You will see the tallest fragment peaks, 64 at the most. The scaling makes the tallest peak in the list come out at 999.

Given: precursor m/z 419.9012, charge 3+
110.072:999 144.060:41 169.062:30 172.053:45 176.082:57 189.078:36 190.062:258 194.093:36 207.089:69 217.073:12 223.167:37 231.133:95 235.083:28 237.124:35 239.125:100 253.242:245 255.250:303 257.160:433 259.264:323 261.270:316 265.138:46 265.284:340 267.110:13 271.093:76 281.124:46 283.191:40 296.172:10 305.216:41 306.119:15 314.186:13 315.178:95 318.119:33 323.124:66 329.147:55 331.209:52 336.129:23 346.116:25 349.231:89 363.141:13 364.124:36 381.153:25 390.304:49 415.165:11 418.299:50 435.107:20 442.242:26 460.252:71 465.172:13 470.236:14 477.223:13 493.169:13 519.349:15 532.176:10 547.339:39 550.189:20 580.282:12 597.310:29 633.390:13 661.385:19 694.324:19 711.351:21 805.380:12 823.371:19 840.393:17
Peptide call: [+304.2071]-IENHEGVR (secure)
PTMs: a TMTpro tag on the N-terminus | Molecular formula: C47[13C]7H89N15[15N]2O17 | Error: +1.6 ppm | Measured neutral mass: 1256.682 Da | Stretches of unproven order: G6-R8
What each peak is: imm. H (110.07); y2-17 (257.16); cleaved tag (305.22); y3-17 (314.19); y3 (331.21); int(ENH-18) (363.14); int(ENH) (381.15); a1 (390.30); b1 (418.30); y4-18 (442.24); y4 (460.25); a2 (519.35); b2 (547.34); y5-17 (580.28); y5 (597.31); a3 (633.39); b3 (661.39); y6-17 (694.32); y6 (711.35); y7-17 (823.37); y7 (840.39)

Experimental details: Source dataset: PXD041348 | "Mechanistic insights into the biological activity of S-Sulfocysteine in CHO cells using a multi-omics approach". Sample origin: Cricetulus griseus. Conditions of this sample: run type: fraction series; strain: CHO-K1 GS; material: cells; extract: tryptic peptides, high pH reversed-phase fraction; fraction: fraction 1. The proteins underwent trypsin digestion. Acquisition was done on timsTOF Pro.